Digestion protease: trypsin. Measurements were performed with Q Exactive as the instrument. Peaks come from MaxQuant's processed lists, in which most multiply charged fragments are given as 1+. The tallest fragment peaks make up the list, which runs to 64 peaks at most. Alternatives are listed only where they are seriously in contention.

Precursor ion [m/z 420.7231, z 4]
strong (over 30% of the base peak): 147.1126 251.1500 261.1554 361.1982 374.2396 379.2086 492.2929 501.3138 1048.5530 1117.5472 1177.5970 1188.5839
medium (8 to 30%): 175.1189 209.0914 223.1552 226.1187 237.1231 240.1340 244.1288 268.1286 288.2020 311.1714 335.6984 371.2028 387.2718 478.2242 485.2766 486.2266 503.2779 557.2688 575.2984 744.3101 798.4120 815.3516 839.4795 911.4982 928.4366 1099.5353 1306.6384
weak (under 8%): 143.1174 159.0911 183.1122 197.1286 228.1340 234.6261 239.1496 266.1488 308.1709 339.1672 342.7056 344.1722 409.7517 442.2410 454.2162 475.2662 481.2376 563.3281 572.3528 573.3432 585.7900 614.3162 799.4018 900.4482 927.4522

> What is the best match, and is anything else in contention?
HLQLAVRN(+0.98)DEELNK, high

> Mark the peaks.
- y1, 147.11
- a2, 223.16
- internal LN, 228.13
- y2-NH3, 244.13
- b2, 251.15
- y2, 261.16
- b3-H2O, 361.20
- internal VRN(+0.98), 371.20
- y3, 374.24
- b3, 379.21
- b7++, 409.75
- internal AVRN(+0.98), 442.24
- b4-NH3, 475.27
- y4-H2O, 485.28
- internal VRN(+0.98)D, 486.23
- b4, 492.29
- y4, 503.28
- b5, 563.33
- y10-H2O++, 585.79
- y5-H2O, 614.32
- b9, 1048.55
- y9-H2O, 1099.54
- y9, 1117.55
- b10, 1177.60
- y10, 1188.58
- b11, 1306.64

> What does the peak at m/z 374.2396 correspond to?
At m/z 374.2396: y3, corresponding to the last 3 residues (LNK), charge 1+.

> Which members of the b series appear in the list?
b2, b3, b4, b5, b7, b9, b10 and b11.

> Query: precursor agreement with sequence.
That is an error of -0.3 ppm, since the calculated m/z is 420.7232.

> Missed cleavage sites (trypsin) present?
No cut occurred after R7, so the count is 1.